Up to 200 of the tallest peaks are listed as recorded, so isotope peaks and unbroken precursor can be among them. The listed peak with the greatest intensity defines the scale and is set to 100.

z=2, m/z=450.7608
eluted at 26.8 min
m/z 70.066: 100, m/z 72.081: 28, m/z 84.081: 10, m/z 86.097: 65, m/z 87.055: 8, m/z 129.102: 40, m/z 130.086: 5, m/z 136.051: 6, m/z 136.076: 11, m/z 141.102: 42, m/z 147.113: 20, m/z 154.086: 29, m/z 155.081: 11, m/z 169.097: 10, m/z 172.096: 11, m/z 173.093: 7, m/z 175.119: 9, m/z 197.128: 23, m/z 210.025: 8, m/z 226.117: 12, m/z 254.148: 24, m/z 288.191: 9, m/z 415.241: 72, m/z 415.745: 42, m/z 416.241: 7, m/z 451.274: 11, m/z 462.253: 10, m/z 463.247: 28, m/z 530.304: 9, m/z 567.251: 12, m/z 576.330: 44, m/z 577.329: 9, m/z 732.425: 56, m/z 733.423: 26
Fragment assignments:
* 70.066 = Imm-P
* 415.241 = y(9) 2+
* 86.097 = Imm-L/I
* 732.425 = y(8)
* 576.330 = y(6)
* 415.745 = y(9) 2+ iso1
* 141.102 = a(2)
* 129.102 = y(1)-H2O
* 463.247 = y(5)
* 72.081 = Imm-V
* 733.423 = y(8) iso1
* 254.148 = internal PGV
* 147.113 = y(1)
* 226.117 = b(3)
* 155.081 = internal PG
* 84.081 = Imm-K-NH3
* 169.097 = b(2)
* 577.329 = y(6) iso1
* 130.086 = y(1)-NH3
Top candidate: APGVLTGSAK
Probability: 99%
Chemical formula: C39H69N11O13
Precursor error: -0.6 ppm
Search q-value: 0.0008
Protein match: 6-deoxyerythronolide-B synthase (RAM_03175, A0A9R0NRA2)
Neutral mass: 899.507 Da

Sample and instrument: The sample was prepared from Amycolatopsis mediterranei S699. The sample: material: cells. Protease: trypsin. Spectrometer: Q Exactive.